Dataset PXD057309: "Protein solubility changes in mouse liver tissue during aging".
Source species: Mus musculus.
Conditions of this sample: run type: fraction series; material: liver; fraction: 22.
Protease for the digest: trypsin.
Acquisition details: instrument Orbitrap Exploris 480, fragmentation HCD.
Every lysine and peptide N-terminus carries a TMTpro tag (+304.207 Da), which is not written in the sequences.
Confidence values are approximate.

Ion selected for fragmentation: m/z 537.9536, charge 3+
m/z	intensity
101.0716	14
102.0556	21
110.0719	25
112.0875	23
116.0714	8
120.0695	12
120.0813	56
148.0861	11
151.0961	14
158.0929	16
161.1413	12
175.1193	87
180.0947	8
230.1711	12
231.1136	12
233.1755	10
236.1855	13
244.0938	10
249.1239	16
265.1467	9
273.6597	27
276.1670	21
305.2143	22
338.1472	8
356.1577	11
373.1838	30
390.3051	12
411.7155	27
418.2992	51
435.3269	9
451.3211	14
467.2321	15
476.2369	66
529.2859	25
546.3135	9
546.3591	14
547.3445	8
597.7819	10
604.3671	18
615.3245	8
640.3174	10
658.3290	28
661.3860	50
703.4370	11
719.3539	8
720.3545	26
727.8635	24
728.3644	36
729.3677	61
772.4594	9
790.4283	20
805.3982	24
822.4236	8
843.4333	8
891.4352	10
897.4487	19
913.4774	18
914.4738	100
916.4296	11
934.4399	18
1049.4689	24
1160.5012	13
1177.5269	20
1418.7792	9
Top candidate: LQDEFENRTR
Confidence: confident
Monoisotopic mass: 1610.8337 Da
Precursor mass error: +3.3 ppm
Explained intensity: 54%
Bond coverage: 7 of 9
Taxon: Mus musculus
Observed mass: 1610.839 Da
Fragment annotation:
175.1193 → y1+
276.1670 → y2+
546.3135 → y4+
273.6597 → y4++
822.4236 → y6+
411.7155 → y6++
476.2369 → y7++
597.7819 → y9++
418.2992 → b1+
546.3591 → b2+
661.3860 → b3+
790.4283 → b4+
158.0929 → y1-NH3+
529.2859 → y4-NH3+
265.1467 → y4-NH3++
658.3290 → y5-NH3+
805.3982 → y6-NH3+
934.4399 → y7-NH3+
467.2321 → y7-H2O++
1049.4689 → y8-NH3+
1177.5269 → y9-NH3+
390.3051 → a1+
244.0938 → internal-QD
101.0716 → Q immonium
102.0556 → E immonium
112.0875 → R-NH3 immonium
120.0813 → F immonium
305.2143 → tag ion